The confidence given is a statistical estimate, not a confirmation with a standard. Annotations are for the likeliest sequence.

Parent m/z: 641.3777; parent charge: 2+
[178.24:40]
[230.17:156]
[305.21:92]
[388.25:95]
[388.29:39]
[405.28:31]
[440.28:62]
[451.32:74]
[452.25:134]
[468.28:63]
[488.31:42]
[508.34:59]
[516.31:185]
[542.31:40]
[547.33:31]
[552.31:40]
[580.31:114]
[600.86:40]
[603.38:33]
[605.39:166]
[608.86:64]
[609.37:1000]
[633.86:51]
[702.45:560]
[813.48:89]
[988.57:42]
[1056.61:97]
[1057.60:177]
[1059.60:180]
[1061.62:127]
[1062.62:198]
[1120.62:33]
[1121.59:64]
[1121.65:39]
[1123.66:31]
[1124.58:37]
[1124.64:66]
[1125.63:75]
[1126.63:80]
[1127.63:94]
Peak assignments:
ion	m/z
whole tag	305.21
y1+	451.32
b1+	452.25
b3-CH4SO+	516.31
a3+	552.31
b3+	580.31
y4+	702.45
y6-NH3+	813.48
Top hit: [+304.2071]-M[+15.9949]AGGPPK[+304.2071], 70% or [+304.2071]-M[+15.9949]AGPGPK[+304.2071], 15% or something unlisted, 15%
The order of two neighbouring residues is in doubt.

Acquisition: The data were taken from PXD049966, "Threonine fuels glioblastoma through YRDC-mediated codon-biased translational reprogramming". The sample analysed here came from Homo sapiens. The study asks how threonine and the tRNA t6A-modifying enzyme YRDC support elevated translation in glioblastoma stem cells. Proteomes of patient-derived glioblastoma stem cells grown in control or threonine-altered medium were compared using multiplexed TMTpro labelling. Conditions of this sample: strain: GSC456; material: glioblastoma stem cells; health: glioblastoma; fraction: 04. Digestion enzyme: trypsin. These are HCD spectra acquired on Orbitrap Fusion Lumos.